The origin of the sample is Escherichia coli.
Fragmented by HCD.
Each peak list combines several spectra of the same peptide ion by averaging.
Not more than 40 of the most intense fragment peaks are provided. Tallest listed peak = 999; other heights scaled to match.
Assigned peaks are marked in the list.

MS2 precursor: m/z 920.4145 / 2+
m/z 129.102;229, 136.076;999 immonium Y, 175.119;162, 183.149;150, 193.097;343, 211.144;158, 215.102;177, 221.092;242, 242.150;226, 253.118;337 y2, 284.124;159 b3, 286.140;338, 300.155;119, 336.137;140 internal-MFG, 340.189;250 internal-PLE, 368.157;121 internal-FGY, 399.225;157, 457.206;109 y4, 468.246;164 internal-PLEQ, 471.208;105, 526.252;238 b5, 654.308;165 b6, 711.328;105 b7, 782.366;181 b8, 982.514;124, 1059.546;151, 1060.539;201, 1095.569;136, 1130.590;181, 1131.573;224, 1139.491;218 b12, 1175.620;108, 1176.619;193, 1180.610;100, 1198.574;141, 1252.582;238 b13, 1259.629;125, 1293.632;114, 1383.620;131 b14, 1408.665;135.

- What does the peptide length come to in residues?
  18 residues.

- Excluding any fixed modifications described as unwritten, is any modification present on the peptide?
  No modifications to list.

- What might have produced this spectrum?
  ADPLEQGAGDQGLMFGYA, probability 99%

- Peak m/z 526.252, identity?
  Assignment for m/z 526.252: b5, i.e. the first 5 residues (ADPLE), charge 1+.

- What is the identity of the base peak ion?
  m/z 136.076 represents immonium Y, namely the immonium ion of tyrosine.

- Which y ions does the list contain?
  y2 and y4.